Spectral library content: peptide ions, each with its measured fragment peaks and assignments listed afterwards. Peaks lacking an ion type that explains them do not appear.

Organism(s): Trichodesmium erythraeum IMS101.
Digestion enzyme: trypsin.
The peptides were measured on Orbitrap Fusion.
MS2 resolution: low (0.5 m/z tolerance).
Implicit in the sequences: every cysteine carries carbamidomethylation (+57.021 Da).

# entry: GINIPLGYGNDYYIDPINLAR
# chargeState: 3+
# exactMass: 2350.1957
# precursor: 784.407
 Peak m/z  Relative Annotation
   135.96        27    imm. Y
   143.01        10        a2
   171.01         7        b2
   175.03         6        y1
   268.11         8     b3-17
   285.11        31        b3
   342.15        11 y3-17 or y6^2
   370.13         9        a4
   473.16        15        y4
   586.28        10        y5
   683.33       100        y6
   684.27        43    y6 M+1
   798.36        38        y7
   799.34        19    y7 M+1
   911.42        15        y8
  1074.51        10        y9
  1075.48         8    y9 M+1
  1237.54         7       y10
  1238.62         6   y10 M+1
Match confidence: secure, 99%